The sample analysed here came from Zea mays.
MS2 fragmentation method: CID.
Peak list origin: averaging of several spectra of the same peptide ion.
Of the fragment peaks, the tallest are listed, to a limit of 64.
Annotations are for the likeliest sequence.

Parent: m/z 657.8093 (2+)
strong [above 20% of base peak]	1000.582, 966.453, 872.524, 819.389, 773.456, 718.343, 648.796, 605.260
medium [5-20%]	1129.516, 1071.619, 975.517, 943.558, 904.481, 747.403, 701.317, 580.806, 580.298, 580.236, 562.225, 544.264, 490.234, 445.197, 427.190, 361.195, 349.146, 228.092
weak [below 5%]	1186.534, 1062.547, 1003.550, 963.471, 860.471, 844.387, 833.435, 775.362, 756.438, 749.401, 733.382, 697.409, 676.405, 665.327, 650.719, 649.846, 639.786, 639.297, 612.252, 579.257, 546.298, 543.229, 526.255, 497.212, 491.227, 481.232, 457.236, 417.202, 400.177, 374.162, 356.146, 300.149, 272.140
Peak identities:
y2 +WR 361.20
y3 +E 490.23
y4 +D 605.26
y5 +L 718.34
y6 +T 819.39
y7 +F 966.45
y8 +Y 1129.52
y9 +G 1186.53
b3 +QGY 349.15
y5-17 701.32
b5-17 580.24
prec-18(2+) 648.80
Putative IDs:
1. QGYFTLDEWR - 0.99
Modified residues: none
Chemical formula: C61H83N15O18
Calculated monoisotopic mass: 1313.6041 Da
Share of listed intensity explained: 39%
Cleavages seen: 8 of 9
Stretches of unproven order: W9-R10